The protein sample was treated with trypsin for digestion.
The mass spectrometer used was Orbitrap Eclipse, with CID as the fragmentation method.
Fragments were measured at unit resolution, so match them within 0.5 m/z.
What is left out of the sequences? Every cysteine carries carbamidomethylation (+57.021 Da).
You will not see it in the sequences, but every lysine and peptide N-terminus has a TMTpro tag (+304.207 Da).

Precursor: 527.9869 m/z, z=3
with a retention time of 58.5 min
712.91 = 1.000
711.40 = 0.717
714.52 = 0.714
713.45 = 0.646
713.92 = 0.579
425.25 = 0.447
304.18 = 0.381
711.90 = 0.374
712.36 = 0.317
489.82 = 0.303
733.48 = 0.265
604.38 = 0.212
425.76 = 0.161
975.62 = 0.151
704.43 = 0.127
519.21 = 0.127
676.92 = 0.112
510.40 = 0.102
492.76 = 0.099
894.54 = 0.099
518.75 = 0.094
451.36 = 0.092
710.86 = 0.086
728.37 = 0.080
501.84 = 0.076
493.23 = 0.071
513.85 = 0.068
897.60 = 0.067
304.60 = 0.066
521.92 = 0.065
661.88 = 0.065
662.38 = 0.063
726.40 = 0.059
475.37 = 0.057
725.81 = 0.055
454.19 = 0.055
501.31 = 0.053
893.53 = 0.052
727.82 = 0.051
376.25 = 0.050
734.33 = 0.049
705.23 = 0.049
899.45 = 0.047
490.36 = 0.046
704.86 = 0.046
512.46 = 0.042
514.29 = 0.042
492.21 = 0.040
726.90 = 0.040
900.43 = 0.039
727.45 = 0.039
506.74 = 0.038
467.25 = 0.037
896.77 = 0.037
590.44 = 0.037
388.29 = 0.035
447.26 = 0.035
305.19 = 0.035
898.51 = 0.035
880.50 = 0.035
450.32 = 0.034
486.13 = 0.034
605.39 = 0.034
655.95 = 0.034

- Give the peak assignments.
  304.18: y(2)++
425.25: y(4)++
489.82: y(5)++
475.37: b(2)
604.38: b(3)
733.48: b(4)
975.62: b(6)
704.43: b(7)++
605.39: b(3) M+1
734.33: b(4) M+1

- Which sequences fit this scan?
  - GIEELEKR, probability 90%

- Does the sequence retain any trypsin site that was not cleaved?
  Count: 1. Location: after K7.